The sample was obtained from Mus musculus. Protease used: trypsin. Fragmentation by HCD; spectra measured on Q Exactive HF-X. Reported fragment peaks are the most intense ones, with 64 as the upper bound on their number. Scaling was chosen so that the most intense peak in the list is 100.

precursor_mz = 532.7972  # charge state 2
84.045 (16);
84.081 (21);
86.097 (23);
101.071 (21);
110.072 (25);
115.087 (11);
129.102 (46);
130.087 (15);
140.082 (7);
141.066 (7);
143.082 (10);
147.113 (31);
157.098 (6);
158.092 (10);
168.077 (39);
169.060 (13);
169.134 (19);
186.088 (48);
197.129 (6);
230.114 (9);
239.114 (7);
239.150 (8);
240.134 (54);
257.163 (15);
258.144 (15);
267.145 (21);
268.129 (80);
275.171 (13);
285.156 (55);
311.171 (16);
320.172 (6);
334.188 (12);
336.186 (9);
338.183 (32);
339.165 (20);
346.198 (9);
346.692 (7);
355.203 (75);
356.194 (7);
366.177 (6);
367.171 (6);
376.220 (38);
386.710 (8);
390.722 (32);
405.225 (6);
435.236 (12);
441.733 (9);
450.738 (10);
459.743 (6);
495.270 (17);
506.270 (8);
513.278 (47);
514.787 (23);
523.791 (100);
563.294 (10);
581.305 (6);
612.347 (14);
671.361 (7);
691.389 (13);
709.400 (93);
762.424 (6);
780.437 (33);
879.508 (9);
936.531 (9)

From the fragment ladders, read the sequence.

The precursor ion at m/z 532.7972 carries charge 2+, so its neutral mass is 1063.580 Da.

With water plus a proton (19.018) as the starting point, the y ladder from the C-terminus reads:
y1 147.113: +128.095 = K
y2 275.171: +128.058 = Q
y3 376.220: +101.049 = T
y4 513.278: +137.058 = H
y5 612.347: +99.069 = V
y6 709.400: +97.053 = P
y7 780.437: +71.037 = A
y8 879.508: +99.071 = V
y9 936.531: +57.023 = G
From the last y ion to the whole peptide (MH+): 128.06 = Q

For the b series, read from the N-terminus and start from a proton (1.007):
b2 186.088: +185.081 = a mass that would fit A + N, or G + Q
b3 285.156: +99.068 = V
b4 356.194: +71.038 = A

This spectrum was matched to QGVAPVHTQK, which has a computed mass of 1063.577 Da.

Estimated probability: 99%
Annotated peaks: 84.045 [imm(Q-NH3)], 84.081 [imm(K-NH3)], 101.071 [a1], 110.072 [imm(H)], 129.102 [y1-H2O], 130.087 [y1-NH3], 147.113 [y1], 157.098 [int GV], 158.092 [a2], 168.077 [b2-H2O], 169.060 [b2-NH3], 169.134 [int PV-CO], 186.088 [b2], 197.129 [int PV], 230.114 [int TQ], 239.114 [int HT], 257.163 [a3], 258.144 [y2-NH3], 267.145 [b3-H2O], 268.129 [b3-NH3], 275.171 [y2], 285.156 [b3], 334.188 [int PVH], 336.186 [b7-H2O²⁺], 338.183 [b4-H2O], 339.165 [b4-NH3], 346.198 [y6-H2O²⁺], 346.692 [y6-NH3²⁺], 355.203 [y6²⁺], 356.194 [b4], 367.171 [int HTQ], 376.220 [y3], 386.710 [b8-H2O²⁺], 390.722 [y7²⁺], 405.225 [int APVH], 435.236 [b5-H2O], 450.738 [b9-H2O²⁺], 459.743 [b9²⁺], 495.270 [y4-H2O], 513.278 [y4], 523.791 [p-H2O²⁺], 563.294 [int PVHTQ], 612.347 [y5], 671.361 [b7-H2O], 691.389 [y6-H2O], 709.400 [y6], 762.424 [y7-H2O], 780.437 [y7], 879.508 [y8], 936.531 [y9]